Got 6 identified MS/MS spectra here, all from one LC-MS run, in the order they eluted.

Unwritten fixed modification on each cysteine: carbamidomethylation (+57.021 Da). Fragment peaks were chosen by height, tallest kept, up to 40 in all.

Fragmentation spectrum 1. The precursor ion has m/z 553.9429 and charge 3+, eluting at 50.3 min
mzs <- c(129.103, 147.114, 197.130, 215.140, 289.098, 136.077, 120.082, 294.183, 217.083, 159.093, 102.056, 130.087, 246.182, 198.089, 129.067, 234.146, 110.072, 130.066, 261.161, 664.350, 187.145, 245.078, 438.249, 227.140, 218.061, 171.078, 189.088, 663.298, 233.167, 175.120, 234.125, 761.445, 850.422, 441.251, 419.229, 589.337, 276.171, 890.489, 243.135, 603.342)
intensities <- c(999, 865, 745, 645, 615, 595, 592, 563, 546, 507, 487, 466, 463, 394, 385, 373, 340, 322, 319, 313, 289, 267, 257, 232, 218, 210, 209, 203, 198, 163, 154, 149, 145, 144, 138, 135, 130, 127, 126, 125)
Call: EIDENNDVKLEDVK (90%)
Explained peaks: 102.056 (a1) | 129.103 (y1-H2O) | 130.087 (y1-NH3) | 147.114 (y1) | 215.140 (a2) | 243.135 (b2) | 246.182 (y2) | 603.342 (y5)

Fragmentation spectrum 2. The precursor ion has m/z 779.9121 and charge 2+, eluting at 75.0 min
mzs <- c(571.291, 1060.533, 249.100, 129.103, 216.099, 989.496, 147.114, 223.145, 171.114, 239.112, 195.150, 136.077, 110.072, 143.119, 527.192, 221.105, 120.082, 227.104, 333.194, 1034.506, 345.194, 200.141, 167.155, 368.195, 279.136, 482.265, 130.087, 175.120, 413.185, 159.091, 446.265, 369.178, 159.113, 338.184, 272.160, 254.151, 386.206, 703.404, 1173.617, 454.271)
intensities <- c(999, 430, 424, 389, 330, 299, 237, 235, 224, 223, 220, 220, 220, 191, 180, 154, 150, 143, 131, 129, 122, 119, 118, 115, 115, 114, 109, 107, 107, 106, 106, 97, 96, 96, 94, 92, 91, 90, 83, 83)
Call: GLTNIAGNDTGVDAIK (99%)
Explained peaks: 129.103 (y1-H2O) | 130.087 (y1-NH3) | 143.119 (a2) | 147.114 (y1) | 171.114 (b2) | 254.151 (b3-H2O) | 272.160 (b3) | 368.195 (b4-H2O) | 369.178 (b4-NH3) | 386.206 (b4) | 446.265 (y4) | 482.265 (b5-NH3) | 703.404 (y7) | 989.496 (y10) | 1060.533 (y11) | 1173.617 (y12)

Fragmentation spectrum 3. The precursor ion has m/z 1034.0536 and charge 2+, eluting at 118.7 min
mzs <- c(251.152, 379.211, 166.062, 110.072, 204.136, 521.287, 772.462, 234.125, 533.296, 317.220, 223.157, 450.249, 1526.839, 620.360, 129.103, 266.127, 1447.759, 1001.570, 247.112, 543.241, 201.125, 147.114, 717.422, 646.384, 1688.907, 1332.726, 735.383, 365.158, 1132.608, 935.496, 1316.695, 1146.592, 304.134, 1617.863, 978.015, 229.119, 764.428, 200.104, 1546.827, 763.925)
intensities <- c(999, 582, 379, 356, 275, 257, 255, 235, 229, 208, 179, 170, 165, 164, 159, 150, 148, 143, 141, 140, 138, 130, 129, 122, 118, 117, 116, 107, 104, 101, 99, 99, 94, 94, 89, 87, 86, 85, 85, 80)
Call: IHQAAVDSLMGNLALSEIGK (99%)
Explained peaks: 110.072 (imm. H) | 129.103 (y1-H2O) | 147.114 (y1) | 200.104 (internal-QA) | 201.125 (internal-SL) | 204.136 (y2) | 223.157 (a2) | 251.152 (b2) | 266.127 (internal-HQ) | 317.220 (y3) | 379.211 (b3) | 450.249 (b4) | 521.287 (b5) | 533.296 (y5) | 620.360 (b6) | 646.384 (y6) | 717.422 (y7) | 735.383 (b7) | 935.496 (b9) | 1001.570 (y10) | 1132.608 (y11) | 1332.726 (y13) | 1447.759 (y14) | 1546.827 (y15) | 1617.863 (y16) | 1688.907 (y17)

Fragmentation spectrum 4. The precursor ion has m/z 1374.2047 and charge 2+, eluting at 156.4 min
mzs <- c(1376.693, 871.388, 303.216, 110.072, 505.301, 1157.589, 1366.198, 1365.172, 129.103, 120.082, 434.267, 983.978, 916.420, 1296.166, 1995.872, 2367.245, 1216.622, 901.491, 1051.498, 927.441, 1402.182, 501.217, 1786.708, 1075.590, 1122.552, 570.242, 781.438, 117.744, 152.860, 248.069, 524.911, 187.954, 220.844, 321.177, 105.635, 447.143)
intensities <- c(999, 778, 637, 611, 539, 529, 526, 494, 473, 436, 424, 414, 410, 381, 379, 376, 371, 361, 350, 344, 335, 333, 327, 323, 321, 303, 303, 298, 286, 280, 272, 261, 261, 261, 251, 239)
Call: DFTHSNTLSTQELHELIYIALSSK (90%)
Explained peaks: 110.072 (imm. H) | 120.082 (imm. F) | 129.103 (y1-H2O) | 321.177 (y3) | 434.267 (y4) | 501.217 (b4) | 505.301 (y5) | 570.242 (b5-H2O) | 781.438 (y7) | 916.420 (b8) | 927.441 (b16²⁺) | 983.978 (b17²⁺) | 1157.589 (b20²⁺) | 1365.172 (precursor-H2O²⁺) | 2367.245 (y21-NH3)

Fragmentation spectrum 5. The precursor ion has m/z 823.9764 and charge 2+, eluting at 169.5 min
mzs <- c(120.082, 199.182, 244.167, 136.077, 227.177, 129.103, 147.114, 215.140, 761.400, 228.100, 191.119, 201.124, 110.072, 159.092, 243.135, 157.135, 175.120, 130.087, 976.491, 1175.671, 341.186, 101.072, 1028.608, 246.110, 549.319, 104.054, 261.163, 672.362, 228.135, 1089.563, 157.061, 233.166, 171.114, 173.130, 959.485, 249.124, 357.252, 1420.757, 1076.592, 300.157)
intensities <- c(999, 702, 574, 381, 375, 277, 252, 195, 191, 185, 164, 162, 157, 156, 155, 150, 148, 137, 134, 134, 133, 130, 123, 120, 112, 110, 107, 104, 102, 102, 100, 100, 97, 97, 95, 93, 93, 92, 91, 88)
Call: LLSSAFSTAVEALIPK (90%)
Explained peaks: 120.082 (imm. F) | 129.103 (y1-H2O) | 130.087 (y1-NH3) | 147.114 (y1) | 171.114 (internal-AV) | 173.130 (internal-LS-CO) | 199.182 (a2) | 201.124 (internal-LS) | 227.177 (b2) | 228.100 (internal-SSA-H2O) | 244.167 (y2) | 246.110 (internal-SSA) | 300.157 (internal-AVE) | 357.252 (y3) | 1028.608 (y10) | 1175.671 (y11)

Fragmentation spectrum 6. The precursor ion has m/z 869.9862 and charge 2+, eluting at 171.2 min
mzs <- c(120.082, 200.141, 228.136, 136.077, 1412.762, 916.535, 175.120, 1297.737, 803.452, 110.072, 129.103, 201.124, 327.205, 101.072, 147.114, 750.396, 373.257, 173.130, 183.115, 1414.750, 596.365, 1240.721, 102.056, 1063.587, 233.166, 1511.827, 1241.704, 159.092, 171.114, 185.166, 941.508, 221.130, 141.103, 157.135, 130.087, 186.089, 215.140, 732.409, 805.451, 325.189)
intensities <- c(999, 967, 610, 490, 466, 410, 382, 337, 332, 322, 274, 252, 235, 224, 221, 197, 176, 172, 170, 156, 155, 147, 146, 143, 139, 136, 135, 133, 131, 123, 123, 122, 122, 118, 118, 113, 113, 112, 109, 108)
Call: NLVDGPNIIAMLDVVR (99%)
Explained peaks: 175.120 (y1) | 200.141 (a2) | 228.136 (b2) | 325.189 (internal-PNI) | 327.205 (b3) | 373.257 (y3) | 732.409 (y6) | 803.452 (y7) | 916.535 (y8) | 1240.721 (y11) | 1297.737 (y12) | 1412.762 (y13) | 1511.827 (y14)

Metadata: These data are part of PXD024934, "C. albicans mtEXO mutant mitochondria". Organism: Candida albicans. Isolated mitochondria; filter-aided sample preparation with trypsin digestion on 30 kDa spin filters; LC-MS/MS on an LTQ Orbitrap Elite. Proteins were cut into peptides with trypsin. For these measurements the instrument was LTQ Orbitrap Elite and fragmentation was done by HCD.